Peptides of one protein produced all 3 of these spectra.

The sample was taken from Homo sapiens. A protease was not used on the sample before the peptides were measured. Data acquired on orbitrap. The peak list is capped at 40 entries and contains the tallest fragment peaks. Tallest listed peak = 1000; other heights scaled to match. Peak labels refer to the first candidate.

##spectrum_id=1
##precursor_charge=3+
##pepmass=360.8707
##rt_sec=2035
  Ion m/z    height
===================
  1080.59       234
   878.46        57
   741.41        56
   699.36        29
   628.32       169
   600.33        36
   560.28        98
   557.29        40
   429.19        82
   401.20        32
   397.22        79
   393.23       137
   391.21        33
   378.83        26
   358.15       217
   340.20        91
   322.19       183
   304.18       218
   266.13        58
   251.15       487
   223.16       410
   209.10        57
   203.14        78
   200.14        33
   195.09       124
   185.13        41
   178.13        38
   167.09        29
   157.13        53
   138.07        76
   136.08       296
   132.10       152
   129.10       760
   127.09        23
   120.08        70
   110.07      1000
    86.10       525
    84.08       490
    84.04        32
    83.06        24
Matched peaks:
y1+	132.10
y2+	203.14
y3+	340.20
y4+	397.22
y5+	560.28
b2+	251.15
b3+	322.19
b4+	393.23
b7+	741.41
b8+	878.46
y2-H2O+	185.13
b3-H2O+	304.18
a2+	223.16
prec+	1080.59
GH-CO internal	167.09
GH internal	195.09
AK internal	200.14
HA internal	209.10
GHA internal	266.13
YGH internal	358.15
YGHA internal	429.19
imm(K-NH3)	84.08
imm(L/I)	86.10
imm(H)	110.07
imm(Y)	136.08
Hits: {"HLAAKYGHAL": "very high, 99%"}

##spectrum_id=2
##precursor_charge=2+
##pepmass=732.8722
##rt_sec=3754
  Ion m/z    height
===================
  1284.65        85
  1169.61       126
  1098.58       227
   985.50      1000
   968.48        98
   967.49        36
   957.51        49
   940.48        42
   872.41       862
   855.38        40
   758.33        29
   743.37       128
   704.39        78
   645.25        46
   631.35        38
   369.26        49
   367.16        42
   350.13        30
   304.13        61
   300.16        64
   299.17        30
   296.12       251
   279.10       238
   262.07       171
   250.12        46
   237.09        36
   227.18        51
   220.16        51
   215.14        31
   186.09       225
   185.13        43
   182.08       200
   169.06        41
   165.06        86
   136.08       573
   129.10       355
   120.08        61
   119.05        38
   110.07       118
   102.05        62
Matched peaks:
y1+	182.08
y2+	296.12
y3+	367.16
b7+	743.37
b8+	872.41
b9+	985.50
b10+	1098.58
b11+	1169.61
y2-NH3+	279.10
y3-NH3+	350.13
b8-NH3+	855.38
b9-H2O+	967.49
LA internal	185.13
NA internal	186.09
IL internal	227.18
LAN internal	299.17
imm(E)	102.05
imm(Y)	136.08
Hits: {"KVQDSNAEILANY": "very high, 99%"}

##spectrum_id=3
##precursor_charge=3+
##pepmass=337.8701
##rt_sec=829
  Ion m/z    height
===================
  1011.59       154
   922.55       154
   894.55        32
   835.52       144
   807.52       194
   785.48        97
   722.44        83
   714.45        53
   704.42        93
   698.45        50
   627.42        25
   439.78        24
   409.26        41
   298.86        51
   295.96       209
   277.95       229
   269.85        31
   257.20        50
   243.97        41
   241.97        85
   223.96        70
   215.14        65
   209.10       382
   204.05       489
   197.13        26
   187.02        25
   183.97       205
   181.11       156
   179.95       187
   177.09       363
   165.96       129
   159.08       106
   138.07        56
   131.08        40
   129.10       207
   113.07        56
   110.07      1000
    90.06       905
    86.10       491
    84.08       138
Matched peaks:
y1+	90.06
y2+	177.09
b2+	209.10
b6+	722.44
b7+	835.52
b8+	922.55
y2-H2O+	159.08
y7-H2O+	785.48
b6-H2O+	704.42
b7-H2O++	409.26
a2+	181.11
a7+	807.52
prec+	1011.59
KK internal	257.20
imm(K-NH3)	84.08
imm(L/I)	86.10
imm(H)	110.07
Hits: {"HAKKKEISA": "very high, 99%"}

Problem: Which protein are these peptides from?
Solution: Uveal autoantigen with coiled-coil domains and ankyrin repeats (UACA, Q9BZF9).

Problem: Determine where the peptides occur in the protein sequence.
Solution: HLAAKYGHAL (106-115), KVQDSNAEILANY (941-953), HAKKKEISA (1263-1271).

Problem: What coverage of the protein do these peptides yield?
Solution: 32 of 1416 amino acid residues (2%).